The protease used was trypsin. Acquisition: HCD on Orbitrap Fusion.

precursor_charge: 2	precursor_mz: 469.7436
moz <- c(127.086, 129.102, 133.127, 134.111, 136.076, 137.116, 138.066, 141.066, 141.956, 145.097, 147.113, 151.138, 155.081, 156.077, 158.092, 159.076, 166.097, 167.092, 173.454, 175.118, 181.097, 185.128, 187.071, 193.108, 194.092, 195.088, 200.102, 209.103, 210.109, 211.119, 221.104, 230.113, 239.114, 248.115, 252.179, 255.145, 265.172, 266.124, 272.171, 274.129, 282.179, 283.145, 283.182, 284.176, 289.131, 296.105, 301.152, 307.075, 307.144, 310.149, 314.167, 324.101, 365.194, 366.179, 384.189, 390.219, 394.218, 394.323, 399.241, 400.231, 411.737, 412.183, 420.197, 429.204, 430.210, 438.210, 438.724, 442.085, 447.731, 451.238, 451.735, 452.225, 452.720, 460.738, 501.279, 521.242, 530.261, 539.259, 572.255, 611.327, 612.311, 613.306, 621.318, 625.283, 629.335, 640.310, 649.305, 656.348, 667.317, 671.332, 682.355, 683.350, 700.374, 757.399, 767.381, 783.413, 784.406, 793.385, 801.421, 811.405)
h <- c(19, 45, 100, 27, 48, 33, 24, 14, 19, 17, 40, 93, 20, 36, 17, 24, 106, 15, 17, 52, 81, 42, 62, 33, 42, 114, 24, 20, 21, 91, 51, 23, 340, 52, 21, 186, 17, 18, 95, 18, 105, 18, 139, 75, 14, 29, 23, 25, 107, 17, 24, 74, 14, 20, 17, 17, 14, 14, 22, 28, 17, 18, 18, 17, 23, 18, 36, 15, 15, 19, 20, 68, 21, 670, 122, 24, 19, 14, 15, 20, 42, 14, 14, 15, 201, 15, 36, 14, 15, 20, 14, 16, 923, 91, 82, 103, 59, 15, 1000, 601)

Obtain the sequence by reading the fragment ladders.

The precursor's neutral mass is 937.473 Da, given m/z 469.7436 and charge 2+.

y ions, from the C-terminus, starting at water plus a proton (19.018):
y1 175.118: +156.100 = R
y2 272.171: +97.053 = P
y3 400.231: +128.060 = Q
y4 501.279: +101.048 = T
y5 629.335: +128.056 = Q
y6 700.374: +71.039 = A
y7 801.421: +101.047 = T
Interval from the last y ion to the full peptide (MH+): 137.06 = H

The b series is read from the N-terminus and starts from a proton (1.007):
b2 239.114: +238.107 = a gap that fits H + T (order open)
b3 310.149: +71.035 = A
b4 438.210: +128.061 = Q
b5 539.259: +101.049 = T
b6 667.317: +128.058 = Q
MH+ less water exceeds the last b ion by 253.15, corresponding to a gap that fits P + R (order open)

The peptide HTAQTQPR is the match, with a theoretical mass of 937.473 Da.

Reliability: confident
Interpreted peaks:
mz,ion
801.421,y7
700.374,y6
460.738,precursor-H2O(2+)
239.114,b2
629.335,y5
255.145,y2-NH3
501.279,y4
783.413,y7-H2O
272.171,y2
211.119,a2
175.118,y1
221.104,b2-H2O
612.311,y5-NH3
649.305,b6-H2O
400.231,y3
521.242,b5-H2O
200.102,internal AQ
301.152,internal TAQ
230.113,internal QT
611.327,y5-H2O
438.210,b4
420.197,b4-H2O
310.149,b3
158.092,y1-NH3
683.350,y6-NH3
667.317,b6
539.259,b5